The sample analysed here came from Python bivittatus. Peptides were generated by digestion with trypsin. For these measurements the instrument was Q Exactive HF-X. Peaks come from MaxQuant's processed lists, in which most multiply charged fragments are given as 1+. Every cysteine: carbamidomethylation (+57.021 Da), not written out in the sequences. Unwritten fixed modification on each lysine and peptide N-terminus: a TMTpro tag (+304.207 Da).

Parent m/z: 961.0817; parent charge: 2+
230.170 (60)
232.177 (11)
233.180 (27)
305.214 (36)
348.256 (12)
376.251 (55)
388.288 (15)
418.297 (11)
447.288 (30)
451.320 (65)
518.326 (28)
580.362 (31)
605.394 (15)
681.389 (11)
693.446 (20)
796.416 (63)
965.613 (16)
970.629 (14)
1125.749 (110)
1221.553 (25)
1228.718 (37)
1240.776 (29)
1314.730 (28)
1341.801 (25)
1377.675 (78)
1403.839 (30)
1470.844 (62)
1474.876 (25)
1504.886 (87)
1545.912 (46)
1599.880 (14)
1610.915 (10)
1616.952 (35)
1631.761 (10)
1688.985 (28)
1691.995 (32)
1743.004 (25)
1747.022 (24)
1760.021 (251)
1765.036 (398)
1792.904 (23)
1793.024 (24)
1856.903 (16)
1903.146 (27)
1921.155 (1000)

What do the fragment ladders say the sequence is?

The neutral mass calculated from the precursor m/z 961.0817 and charge 2+ is 1920.149 Da.

For the y series, read from the C-terminus and start from water plus a proton (19.018):
y1 451.320: +432.302 = K(+304.21)
y2 580.362: +129.042 = E
y3 693.446: +113.084 = L/I
y4 1125.749: +432.303 = K(+304.21)
y5 1240.776: +115.027 = D
y6 1403.839: +163.063 = Y
y7 1474.876: +71.037 = A
y8 1545.912: +71.036 = A
MH+ - last y ion: 375.24 = A with the terminal +304.21

b series, N-terminal end first, starting from the mass of a proton (1.007):
b1 376.251: +375.244 = A with the terminal +304.21
b2 447.288: +71.037 = A
b3 518.326: +71.038 = A
b4 681.389: +163.063 = Y
b5 796.416: +115.027 = D
b6 1228.718: +432.302 = K(+304.21)
b7 1341.801: +113.083 = L/I
b8 1470.844: +129.043 = E
Last b ion to MH+ minus water: 432.30 = K(+304.21)

With a calculated mass of 1920.150 Da, AAAYDKLEK is the matched peptide. Caveat: nothing in these steps tells L from I.

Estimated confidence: 99%
What each peak is: 305.214 is tag ion; 348.256 is a1; 376.251 is b1; 447.288 is b2; 451.320 is y1; 518.326 is b3; 580.362 is y2; 681.389 is b4; 693.446 is y3; 796.416 is b5; 1125.749 is y4; 1228.718 is b6; 1240.776 is y5; 1341.801 is b7; 1403.839 is y6; 1470.844 is b8; 1474.876 is y7; 1545.912 is y8; 1921.155 is precursor